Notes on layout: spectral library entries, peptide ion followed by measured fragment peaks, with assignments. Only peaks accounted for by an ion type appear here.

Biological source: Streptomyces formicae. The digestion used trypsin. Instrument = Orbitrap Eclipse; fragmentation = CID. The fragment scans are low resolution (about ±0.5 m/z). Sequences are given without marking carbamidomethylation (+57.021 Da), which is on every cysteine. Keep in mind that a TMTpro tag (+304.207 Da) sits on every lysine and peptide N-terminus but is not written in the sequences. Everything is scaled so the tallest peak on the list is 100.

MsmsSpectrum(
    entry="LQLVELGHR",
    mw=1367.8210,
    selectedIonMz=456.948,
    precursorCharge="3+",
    moz=[175.09, 241.71, 294.16, 297.15, 306.19, 312.18, 330.25, 355.70, 369.19, 370.18, 379.75, 412.30, 418.32, 419.29, 444.25, 451.25, 482.34, 483.27, 546.35, 547.26, 593.36, 597.85, 611.36, 612.32, 659.46, 660.42, 710.40, 711.34, 758.53, 759.53, 823.47, 887.59, 888.58],
    int=[4, 6, 3, 15, 11, 8, 27, 18, 67, 7, 42, 7, 13, 3, 12, 9, 41, 7, 56, 9, 6, 7, 100, 19, 97, 19, 25, 6, 13, 4, 5, 18, 5],
    assignment=["y1", "y4(2+)", "y2-H2O", "y5-H2O(2+)", "y5(2+)", "y2", "b3(2+)", "y6(2+)", "y3", "y3 M+1", "b4(2+)", "y7(2+)", "b1", "b1 M+1", "b5(2+)", "p-H2O(3+)", "y4", "y4 M+1", "b2", "b2 M+1", "y5-H2O", "b8(2+)", "y5", "y5 M+1", "b3", "b3 M+1", "y6", "y6 M+1", "b4", "b4 M+1", "y7", "b5", "b5 M+1"]
)
Estimated confidence: almost certain, 99%

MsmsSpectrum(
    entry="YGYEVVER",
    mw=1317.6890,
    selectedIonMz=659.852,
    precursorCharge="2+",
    moz=[440.21, 468.30, 502.28, 650.84, 688.31, 789.33, 817.39, 851.42, 852.24, 916.45, 1015.47, 1144.57, 1145.56],
    int=[19, 37, 76, 92, 17, 12, 92, 64, 12, 57, 79, 100, 19],
    assignment=["a1", "b1", "y4", "p-H2O(2+)", "b3", "a4", "b4", "y7", "y7 M+1", "b5", "b6", "b7", "b7 M+1"]
)
Estimated confidence: almost certain, 99%

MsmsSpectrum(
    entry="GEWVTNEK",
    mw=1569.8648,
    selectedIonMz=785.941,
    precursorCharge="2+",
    moz=[362.16, 451.33, 463.25, 491.30, 562.33, 580.36, 649.51, 677.42, 678.38, 694.37, 748.40, 776.48, 776.97, 795.49, 796.38, 877.45, 894.54, 895.62, 991.54, 1080.63, 1081.74, 1120.62, 1121.50, 1209.64],
    int=[13, 72, 9, 62, 9, 35, 19, 72, 10, 48, 22, 100, 65, 89, 17, 36, 56, 13, 33, 92, 12, 75, 14, 22],
    assignment=["b1", "y1", "a2", "b2", "y2-H2O", "y2", "a3", "b3", "b3 M+1", "y3", "a4", "b4", "p-H2O(2+)", "y4", "y4 M+1", "b5", "y5", "y5 M+1", "b6", "y6", "y6 M+1", "b7", "b7 M+1", "y7"]
)
Estimated confidence: almost certain, 99%